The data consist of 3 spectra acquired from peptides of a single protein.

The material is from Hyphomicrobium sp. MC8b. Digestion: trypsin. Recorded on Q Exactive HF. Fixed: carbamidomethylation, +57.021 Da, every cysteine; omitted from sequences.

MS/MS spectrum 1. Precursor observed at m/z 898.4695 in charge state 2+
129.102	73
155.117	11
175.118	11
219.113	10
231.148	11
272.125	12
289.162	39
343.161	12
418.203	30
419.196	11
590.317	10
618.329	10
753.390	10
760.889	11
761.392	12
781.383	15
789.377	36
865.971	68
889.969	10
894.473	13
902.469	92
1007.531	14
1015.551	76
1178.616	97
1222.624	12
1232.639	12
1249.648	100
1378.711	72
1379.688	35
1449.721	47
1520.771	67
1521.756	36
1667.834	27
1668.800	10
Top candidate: KFAAEAYILNKEEGGR (prob. 0.99)
Peak labels:
129.102	73	?
155.117	11	?
175.118	11	y1
219.113	10	int(FA)
231.148	11	?
272.125	12	int(AAE)
289.162	39	y3
343.161	12	int(AAEA)
418.203	30	y4
419.196	11	?
590.317	10	?
618.329	10	b6
753.390	10	a7
760.889	11	y14(2+)
761.392	12	y14(2+)+i
781.383	15	b7
789.377	36	y7
865.971	68	?
889.969	10	p-NH3(2+)
894.473	13	b8
902.469	92	y8
1007.531	14	?
1015.551	76	y9
1178.616	97	y10
1222.624	12	?
1232.639	12	y11-NH3
1249.648	100	y11
1378.711	72	b12
1379.688	35	?
1449.721	47	y13
1520.771	67	y14
1521.756	36	?
1667.834	27	y15
1668.800	10	?

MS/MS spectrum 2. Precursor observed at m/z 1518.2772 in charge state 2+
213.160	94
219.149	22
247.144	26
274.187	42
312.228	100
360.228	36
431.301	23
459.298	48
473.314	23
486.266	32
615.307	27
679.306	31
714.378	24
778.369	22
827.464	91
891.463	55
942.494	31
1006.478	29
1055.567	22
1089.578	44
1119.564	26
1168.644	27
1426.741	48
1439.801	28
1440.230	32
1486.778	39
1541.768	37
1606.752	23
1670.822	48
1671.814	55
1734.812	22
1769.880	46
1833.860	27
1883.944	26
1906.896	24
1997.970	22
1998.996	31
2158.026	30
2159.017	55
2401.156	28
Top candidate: IVVFLNKCDIVEDEELLDLVEM[Oxidation]EVR (prob. 0.98)
Peak labels:
213.160	94	b2
219.149	22	?
247.144	26	?
274.187	42	y2
312.228	100	b3
360.228	36	int(VFL)
431.301	23	a4
459.298	48	b4
473.314	23	?
486.266	32	y4-CH4SO
615.307	27	y5-CH4SO
679.306	31	y5
714.378	24	y6-CH4SO
778.369	22	y6
827.464	91	y7-CH4SO
891.463	55	y7
942.494	31	y8-CH4SO
1006.478	29	y8
1055.567	22	y9-CH4SO
1089.578	44	b9
1119.564	26	y9
1168.644	27	?
1426.741	48	y12-CH4SO
1439.801	28	?
1440.230	32	?
1486.778	39	?
1541.768	37	y13-CH4SO
1606.752	23	?
1670.822	48	y14-CH4SO
1671.814	55	y14-CH4SO+i
1734.812	22	y14
1769.880	46	y15-CH4SO
1833.860	27	y15
1883.944	26	?
1906.896	24	?
1997.970	22	?
1998.996	31	?
2158.026	30	y18-CH4SO
2159.017	55	y18-CH4SO+i
2401.156	28	?

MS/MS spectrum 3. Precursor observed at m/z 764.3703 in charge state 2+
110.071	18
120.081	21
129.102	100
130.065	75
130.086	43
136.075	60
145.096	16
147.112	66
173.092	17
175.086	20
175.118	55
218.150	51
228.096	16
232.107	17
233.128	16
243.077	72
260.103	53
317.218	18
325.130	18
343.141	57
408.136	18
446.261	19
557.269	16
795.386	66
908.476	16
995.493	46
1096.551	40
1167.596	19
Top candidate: GWTSTSIAYDEVAK (prob. 0.99)
Peak labels:
110.071	18	?
120.081	21	?
129.102	100	y1-H2O
130.065	75	?
130.086	43	y1-NH3
136.075	60	imm(Y)
145.096	16	?
147.112	66	y1
173.092	17	?
175.086	20	?
175.118	55	?
218.150	51	y2
228.096	16	?
232.107	17	?
233.128	16	?
243.077	72	?
260.103	53	?
317.218	18	y3
325.130	18	?
343.141	57	?
408.136	18	int(YDE)
446.261	19	y4
557.269	16	?
795.386	66	y7
908.476	16	y8
995.493	46	y9
1096.551	40	y10
1167.596	19	?

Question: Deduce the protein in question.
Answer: Elongation factor Tu (tuf, A0A1I7ND00, Hyphomicrobium facile).

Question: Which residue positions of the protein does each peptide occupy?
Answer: GWTSTSIAYDEVAK (40-53), IVVFLNKCDIVEDEELLDLVEMEVR (137-161), KFAAEAYILNKEEGGR (312-327).

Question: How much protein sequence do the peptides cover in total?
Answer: They cover 14% of the protein, 55 of its 402 residues.